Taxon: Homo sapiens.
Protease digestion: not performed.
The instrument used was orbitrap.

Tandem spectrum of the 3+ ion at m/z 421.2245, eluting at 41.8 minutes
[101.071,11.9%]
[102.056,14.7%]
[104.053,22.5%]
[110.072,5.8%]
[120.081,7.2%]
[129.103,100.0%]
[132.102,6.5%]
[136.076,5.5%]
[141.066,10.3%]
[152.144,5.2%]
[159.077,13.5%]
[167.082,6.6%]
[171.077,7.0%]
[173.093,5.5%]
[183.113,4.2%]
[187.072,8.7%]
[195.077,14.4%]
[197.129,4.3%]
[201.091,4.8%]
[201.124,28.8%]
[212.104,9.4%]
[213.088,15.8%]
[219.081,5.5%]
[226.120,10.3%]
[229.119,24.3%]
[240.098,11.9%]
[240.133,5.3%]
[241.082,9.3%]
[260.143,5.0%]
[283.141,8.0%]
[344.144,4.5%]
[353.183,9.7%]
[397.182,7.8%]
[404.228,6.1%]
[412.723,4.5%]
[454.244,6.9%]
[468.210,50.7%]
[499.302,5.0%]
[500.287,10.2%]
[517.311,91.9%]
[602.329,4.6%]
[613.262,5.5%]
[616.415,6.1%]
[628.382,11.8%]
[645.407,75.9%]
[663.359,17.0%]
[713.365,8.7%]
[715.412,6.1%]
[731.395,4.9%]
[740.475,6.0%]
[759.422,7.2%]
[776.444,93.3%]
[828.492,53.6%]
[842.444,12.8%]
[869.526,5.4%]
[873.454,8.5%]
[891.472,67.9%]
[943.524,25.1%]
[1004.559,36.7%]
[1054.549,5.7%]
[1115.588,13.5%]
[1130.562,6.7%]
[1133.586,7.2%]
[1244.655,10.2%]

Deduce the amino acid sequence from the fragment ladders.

From precursor m/z 421.2245 and charge 3+, the neutral mass comes to 1260.652 Da.

Take water plus a proton (19.018) as the start and read the y series from the C-terminus:
y1 132.102: +113.084 = L/I
y ion 517.311: +385.209 = an unassigned stretch
y ion 645.407: +128.096 = K
y ion 776.444: +131.037 = M
y ion 891.472: +115.028 = D
y ion 1004.559: +113.087 = L/I
y ion 1133.586: +129.027 = E
Delta mass, final y ion to intact peptide (MH+): 128.07 = Q

From these steps alone: QELDMK[385.209 Da]L. L is written for L/I.

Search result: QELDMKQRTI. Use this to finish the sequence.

385.209 = QRT (calculated 385.207)
Total: 1260.650 Da calculated, 1260.652 Da from the precursor.

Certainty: 99%
Peak labels:
101.071 a1
102.056 E immonium
104.053 M immonium
132.102 y1
201.124 LD-CO internal
229.119 LD internal
240.098 b2-H2O
241.082 b2-NH3
260.143 MK internal
353.183 b3-H2O
468.210 b4-H2O
499.302 y4-H2O
500.287 y4-NH3
517.311 y4
628.382 y5-NH3
645.407 y5
759.422 y6-NH3
776.444 y6
873.454 y7-H2O
891.472 y7
1004.559 y8
1115.588 y9-H2O
1130.562 b9
1133.586 y9